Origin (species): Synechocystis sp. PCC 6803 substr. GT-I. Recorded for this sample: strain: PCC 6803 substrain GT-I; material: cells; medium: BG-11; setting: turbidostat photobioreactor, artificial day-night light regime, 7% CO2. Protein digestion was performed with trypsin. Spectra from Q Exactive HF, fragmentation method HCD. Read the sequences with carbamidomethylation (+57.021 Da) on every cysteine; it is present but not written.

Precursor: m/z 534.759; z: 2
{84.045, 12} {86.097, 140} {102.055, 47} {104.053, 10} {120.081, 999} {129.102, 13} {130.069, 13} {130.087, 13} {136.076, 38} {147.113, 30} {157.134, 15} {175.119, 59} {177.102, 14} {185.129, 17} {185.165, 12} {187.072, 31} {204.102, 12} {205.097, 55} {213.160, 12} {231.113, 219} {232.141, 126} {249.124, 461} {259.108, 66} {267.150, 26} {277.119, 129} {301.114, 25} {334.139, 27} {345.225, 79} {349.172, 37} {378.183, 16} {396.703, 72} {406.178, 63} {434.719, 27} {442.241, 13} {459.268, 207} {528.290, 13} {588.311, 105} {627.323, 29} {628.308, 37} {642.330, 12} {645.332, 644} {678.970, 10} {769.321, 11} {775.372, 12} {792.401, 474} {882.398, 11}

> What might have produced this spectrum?
EFFGENLGR (confidence 99%)

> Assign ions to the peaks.
m/z 120.081: imm. F
m/z 645.332: y6
m/z 792.401: y7
m/z 249.124: a2
m/z 459.268: y4
m/z 86.097: imm. L/I
m/z 277.119: b2
m/z 232.141: y2
m/z 588.311: y5
m/z 345.225: y3
m/z 396.703: y7 2+
m/z 259.108: b2-H2O
m/z 406.178: b3-H2O
m/z 175.119: y1
m/z 205.097: int. FG
m/z 102.055: a1
m/z 628.308: y6-NH3
m/z 187.072: int. GE
m/z 627.323: y6-H2O
m/z 334.139: int. FGE
m/z 301.114: int. GEN
m/z 177.102: int. FG-CO
m/z 442.241: y4-NH3
m/z 775.372: y7-NH3
m/z 84.045: imm. E-H2O